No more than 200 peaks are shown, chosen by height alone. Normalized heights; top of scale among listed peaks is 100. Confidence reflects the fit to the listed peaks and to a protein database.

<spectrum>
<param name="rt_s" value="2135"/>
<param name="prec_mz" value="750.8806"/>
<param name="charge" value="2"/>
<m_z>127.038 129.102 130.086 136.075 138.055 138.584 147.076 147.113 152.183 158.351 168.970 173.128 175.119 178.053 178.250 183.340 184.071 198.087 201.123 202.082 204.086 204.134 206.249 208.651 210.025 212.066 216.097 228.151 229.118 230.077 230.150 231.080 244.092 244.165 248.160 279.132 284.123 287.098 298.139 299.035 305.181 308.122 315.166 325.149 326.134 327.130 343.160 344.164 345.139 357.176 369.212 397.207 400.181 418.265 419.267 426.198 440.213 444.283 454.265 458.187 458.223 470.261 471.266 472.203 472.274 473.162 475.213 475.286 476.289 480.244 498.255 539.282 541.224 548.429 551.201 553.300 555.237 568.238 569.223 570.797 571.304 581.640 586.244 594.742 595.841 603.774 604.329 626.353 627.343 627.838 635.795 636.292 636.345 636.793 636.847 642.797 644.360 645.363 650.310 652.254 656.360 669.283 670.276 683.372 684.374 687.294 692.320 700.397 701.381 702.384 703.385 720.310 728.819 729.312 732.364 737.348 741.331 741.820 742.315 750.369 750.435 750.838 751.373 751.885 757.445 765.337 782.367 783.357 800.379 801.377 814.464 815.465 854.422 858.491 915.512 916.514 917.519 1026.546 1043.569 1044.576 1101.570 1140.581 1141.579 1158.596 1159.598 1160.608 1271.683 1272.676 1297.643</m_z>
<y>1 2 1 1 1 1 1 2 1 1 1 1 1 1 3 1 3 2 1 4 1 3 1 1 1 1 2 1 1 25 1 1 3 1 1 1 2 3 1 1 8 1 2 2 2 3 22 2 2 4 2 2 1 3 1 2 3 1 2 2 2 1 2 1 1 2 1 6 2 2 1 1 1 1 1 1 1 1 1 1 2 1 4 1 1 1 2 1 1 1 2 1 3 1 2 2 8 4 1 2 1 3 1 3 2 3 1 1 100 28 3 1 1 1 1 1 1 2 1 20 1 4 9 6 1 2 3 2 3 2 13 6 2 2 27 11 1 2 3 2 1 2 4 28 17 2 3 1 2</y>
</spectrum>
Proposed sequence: none found

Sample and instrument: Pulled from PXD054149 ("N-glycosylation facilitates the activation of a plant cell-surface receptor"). Source species: Arabidopsis thaliana. Conditions of this sample: material: seedlings, MIK2-HA gel band; genotype: 35S::MIK2-HA overexpression; time: 2 weeks; medium: 1/2 MS plates; extract: anti-HA immunoprecipitation, in-gel trypsin digest. The protein sample was treated with trypsin for digestion. Which instrument and fragmentation? Orbitrap Fusion Lumos and HCD.